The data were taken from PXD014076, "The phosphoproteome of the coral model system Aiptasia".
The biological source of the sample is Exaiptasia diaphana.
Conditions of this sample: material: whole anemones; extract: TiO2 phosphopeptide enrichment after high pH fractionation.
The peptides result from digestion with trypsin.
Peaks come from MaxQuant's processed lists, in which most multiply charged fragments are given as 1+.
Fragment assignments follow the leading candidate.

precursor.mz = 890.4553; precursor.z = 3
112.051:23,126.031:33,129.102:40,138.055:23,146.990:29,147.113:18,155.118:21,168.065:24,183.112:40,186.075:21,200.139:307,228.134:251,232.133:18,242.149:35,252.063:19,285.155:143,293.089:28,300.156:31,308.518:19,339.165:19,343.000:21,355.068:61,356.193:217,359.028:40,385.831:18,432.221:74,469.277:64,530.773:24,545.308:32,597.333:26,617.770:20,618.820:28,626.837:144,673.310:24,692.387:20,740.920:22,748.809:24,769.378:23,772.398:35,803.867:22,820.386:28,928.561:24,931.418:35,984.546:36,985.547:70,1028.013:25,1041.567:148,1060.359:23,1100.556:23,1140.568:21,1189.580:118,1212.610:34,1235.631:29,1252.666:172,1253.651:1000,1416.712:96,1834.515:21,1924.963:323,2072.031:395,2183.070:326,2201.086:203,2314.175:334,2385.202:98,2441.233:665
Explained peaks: y1-H2O at 129.102 | y1 at 147.113 | a2 at 200.139 | b2 at 228.134 | int. LQ at 242.149 | b3 at 285.155 | b4-NH3 at 339.165 | b4 at 356.193 | y4 at 432.221 | b5 at 469.277 | y5 at 545.308 | b6 at 597.333 | y12-NH3++ at 618.820 | y9 at 984.546 | y19-H2O++ at 1028.013 | y10 at 1041.567 | y23-H2O++ at 1212.610 | y12-H2O at 1235.631 | y12 at 1253.651 | b13 at 1416.712 | y20-H2O at 2183.070 | y20 at 2201.086 | y21 at 2314.175 | y22 at 2385.202
Candidates:
- NLGALQFTNDDKVPN[Deamidated]GPTLQIGNNK (confidence 85%)
- NLGALQFTNDDKVPNGPTLQIGNNK selected as M+1 (confidence 15%)
Intensity explained: 57%
Bonds covered: 11 of 24